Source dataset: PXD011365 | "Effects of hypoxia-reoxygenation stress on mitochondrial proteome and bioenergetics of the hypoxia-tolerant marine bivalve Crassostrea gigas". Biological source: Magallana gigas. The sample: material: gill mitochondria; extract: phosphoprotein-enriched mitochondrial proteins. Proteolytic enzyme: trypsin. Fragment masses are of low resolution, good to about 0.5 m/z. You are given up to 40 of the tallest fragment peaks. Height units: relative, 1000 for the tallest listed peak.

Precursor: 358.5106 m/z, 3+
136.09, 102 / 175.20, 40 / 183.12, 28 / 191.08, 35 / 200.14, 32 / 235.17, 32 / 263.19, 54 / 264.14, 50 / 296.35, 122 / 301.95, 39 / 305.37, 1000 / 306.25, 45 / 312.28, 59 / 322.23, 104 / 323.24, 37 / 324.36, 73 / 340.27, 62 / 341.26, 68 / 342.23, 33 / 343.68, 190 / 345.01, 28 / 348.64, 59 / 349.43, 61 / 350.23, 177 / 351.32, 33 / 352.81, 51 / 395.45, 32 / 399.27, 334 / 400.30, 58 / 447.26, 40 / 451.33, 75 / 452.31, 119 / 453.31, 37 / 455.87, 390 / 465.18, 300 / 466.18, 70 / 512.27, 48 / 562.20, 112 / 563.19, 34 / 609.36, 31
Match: YWDPLSHR
Conf.: confident
Theoretical neutral mass: 1072.5090 Da
Precursor mass error: +0.9 ppm
Intensity explained: 70%
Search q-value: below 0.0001
Order taken from the database: none
Annotation: 136.09: Y immonium; 175.20: y1; 296.35: y5-18^2; 305.37: y5^2; 312.28: y2; 322.23: a2; 350.23: b2; 351.32: b2 M+1; 399.27: y3; 400.30: y3 M+1; 455.87: y7^2; 465.18: b3; 466.18: b3 M+1; 512.27: y4; 562.20: b4; 563.19: b4 M+1; 609.36: y5